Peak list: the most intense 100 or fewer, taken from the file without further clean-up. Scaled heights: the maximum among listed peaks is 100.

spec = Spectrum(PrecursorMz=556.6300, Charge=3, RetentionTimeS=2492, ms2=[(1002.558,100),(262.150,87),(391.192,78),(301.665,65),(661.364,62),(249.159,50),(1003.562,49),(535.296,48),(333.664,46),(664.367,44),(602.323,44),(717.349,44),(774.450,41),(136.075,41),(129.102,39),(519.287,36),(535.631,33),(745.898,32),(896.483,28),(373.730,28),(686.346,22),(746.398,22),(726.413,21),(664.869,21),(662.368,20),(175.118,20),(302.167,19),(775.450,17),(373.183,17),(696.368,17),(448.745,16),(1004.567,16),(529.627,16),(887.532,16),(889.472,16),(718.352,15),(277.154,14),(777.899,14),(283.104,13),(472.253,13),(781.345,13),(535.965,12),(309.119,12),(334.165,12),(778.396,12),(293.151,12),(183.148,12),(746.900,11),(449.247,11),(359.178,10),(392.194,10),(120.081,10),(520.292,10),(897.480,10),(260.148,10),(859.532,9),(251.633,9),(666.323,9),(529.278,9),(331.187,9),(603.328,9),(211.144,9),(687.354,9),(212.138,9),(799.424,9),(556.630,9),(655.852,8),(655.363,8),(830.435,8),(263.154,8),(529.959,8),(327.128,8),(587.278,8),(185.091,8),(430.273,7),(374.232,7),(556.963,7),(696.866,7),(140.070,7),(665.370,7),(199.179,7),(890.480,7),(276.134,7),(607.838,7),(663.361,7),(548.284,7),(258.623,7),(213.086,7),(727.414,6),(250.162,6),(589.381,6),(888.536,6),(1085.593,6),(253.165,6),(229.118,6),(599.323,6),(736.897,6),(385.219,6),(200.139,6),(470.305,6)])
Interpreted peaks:
- 175.118: y1
- 262.150: y2
- 391.192: y3
- 519.287: y4
- 260.148: y4²⁺
- 666.323: y5
- 333.664: y5²⁺
- 781.345: y6
- 696.368: y11²⁺
- 777.899: y12²⁺
- 277.154: b2
- 661.364: b5
- 331.187: b5²⁺
- 774.450: b6
- 887.532: b7
- 1002.558: b8
- 373.183: y3-H2O
- 251.633: y4-NH3²⁺
- 602.323: y5-CH4SO
- 301.665: y5-CH4SO²⁺
- 717.349: y6-CH4SO
- 830.435: y7-CH4SO
- 664.367: y11-CH4SO²⁺
- 745.898: y12-CH4SO²⁺
- 1085.593: b9-CH4SO
- 249.159: a2
- 859.532: a7
- 535.296: p-CH4SO³⁺
- 556.630: p³⁺
- 229.118: int. DI
- 276.134: int. M(ox)K
- 385.219: int. IRD
- 548.284: int. YIRD
- 136.075: imm. Y
- 250.162: a2+i
- 263.154: y2+i
- 302.167: y5-CH4SO²⁺+i
- 334.165: y5²⁺+i
- 392.194: y3+i
- 520.292: y4+i
- 535.631: p-CH4SO³⁺+i
- 535.965: p-CH4SO³⁺+2i
- 556.963: p³⁺+i
- 603.328: y5-CH4SO+i
- 662.368: b5+i
- 664.869: y11-CH4SO²⁺+i
- 665.370: y11-CH4SO²⁺+2i
- 696.866: y11²⁺+i
- 718.352: y6-CH4SO+i
- 746.398: y12-CH4SO²⁺+i
- 746.900: y12-CH4SO²⁺+2i
- 775.450: b6+i
- 778.396: y12²⁺+i
- 888.536: b7+i
- 1003.562: b8+i
- 1004.567: b8+2i
Rank 1: LYIRDILDM(ox)KESR (99%)
Mods: oxidation on M9; Chemical formula: C72H122N20O23S; Calculated monoisotopic mass: 1666.8712 Da; Precursor error: -1.8 ppm; Cleavages seen: 10 of 12; Residues whose order the peaks leave open: I3-D5

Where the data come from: The origin of the sample is Homo sapiens. The enzyme used for digestion was trypsin. Fragmentation was carried out by HCD.